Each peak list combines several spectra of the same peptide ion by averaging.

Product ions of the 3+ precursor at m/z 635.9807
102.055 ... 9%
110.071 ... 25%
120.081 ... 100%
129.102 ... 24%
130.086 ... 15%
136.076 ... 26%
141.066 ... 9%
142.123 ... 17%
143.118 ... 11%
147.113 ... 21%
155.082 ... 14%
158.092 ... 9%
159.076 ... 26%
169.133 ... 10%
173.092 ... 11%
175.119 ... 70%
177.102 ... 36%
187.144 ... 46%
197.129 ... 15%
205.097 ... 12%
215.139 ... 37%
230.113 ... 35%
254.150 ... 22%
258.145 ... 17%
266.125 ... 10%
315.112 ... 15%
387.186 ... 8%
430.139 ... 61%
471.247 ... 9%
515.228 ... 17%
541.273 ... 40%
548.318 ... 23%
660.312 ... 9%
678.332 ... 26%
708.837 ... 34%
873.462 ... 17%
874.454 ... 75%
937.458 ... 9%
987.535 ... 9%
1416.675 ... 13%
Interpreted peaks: y1 at 147.11; y4 at 541.27; y5 at 678.33; y7 at 874.45; y8 at 987.54; y11++ at 660.31; y12 at 1416.68; y12++ at 708.84; b2 at 215.14; y1-H2O at 129.10; y1-NH3 at 130.09; y2-H2O at 258.15; y3-NH3 at 387.19; b2-H2O at 197.13; b3-H2O at 254.15; a2 at 187.14; internal TG-H2O at 141.07; internal PG at 155.08; internal TG at 159.08; internal TGA at 230.11; internal HQ at 266.13; internal PGC[Carbamidomethyl] at 315.11; internal PGC[Carbamidomethyl]D at 430.14; internal PVHH at 471.25; immonium E at 102.06; immonium H at 110.07; immonium F at 120.08
Interpretation: ITGAFPGC[Carbamidomethyl]DIPVHHQEK (prob. 0.99)
Mods: carbamidomethylation on C8
Monoisotopic mass: 1904.9203 Da
Protein's organism: Escherichia coli
Order not fixed by the main ion series: I1-T2, G3-F5, G7-D9, P11-V12, H14-E16

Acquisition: The specimen is from Escherichia coli. MS2 fragmentation method: HCD.